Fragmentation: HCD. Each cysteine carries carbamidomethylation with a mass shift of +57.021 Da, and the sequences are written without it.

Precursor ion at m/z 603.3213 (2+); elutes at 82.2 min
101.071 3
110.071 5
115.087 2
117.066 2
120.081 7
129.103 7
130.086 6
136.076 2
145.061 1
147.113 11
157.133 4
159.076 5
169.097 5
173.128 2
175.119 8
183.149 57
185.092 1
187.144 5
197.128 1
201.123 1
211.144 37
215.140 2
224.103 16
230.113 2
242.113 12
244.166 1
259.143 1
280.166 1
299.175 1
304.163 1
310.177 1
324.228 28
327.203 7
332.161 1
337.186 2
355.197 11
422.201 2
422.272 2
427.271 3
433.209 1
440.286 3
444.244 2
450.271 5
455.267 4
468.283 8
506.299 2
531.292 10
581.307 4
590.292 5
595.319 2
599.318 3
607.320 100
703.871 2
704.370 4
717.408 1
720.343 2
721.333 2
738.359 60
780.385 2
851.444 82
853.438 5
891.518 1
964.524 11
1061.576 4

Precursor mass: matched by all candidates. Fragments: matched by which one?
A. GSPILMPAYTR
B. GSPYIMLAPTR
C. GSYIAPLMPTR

Best fit: A
Matched fragment ions of the b and y series: 13 for A, 6 for B and 4 for C.

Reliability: very high
Ion assignments: 607.320: y5; 851.444: y7; 738.359: y6; 183.149: int PI-CO; 211.144: int PI; 324.228: int PIL; 224.103: b3-H2O; 242.113: b3; 964.524: y8; 355.197: b4; 531.292: y9 2+; 468.283: b5; 175.119: y1; 327.203: a4; 590.292: y5-NH3; 169.097: int PA; 450.271: b5-H2O; 455.267: int PILM; 1061.576: y9; 581.307: b6-H2O; 599.318: b6; 440.286: a5; 136.076: immonium Y; 721.333: y6-NH3; 422.201: y3-NH3; 337.186: b4-H2O; 117.066: a2; 720.343: y6-H2O; 332.161: int PAY; 433.209: int PAYT; 145.061: b2; 304.163: y5 2+; 259.143: y2-NH3; 185.092: int SP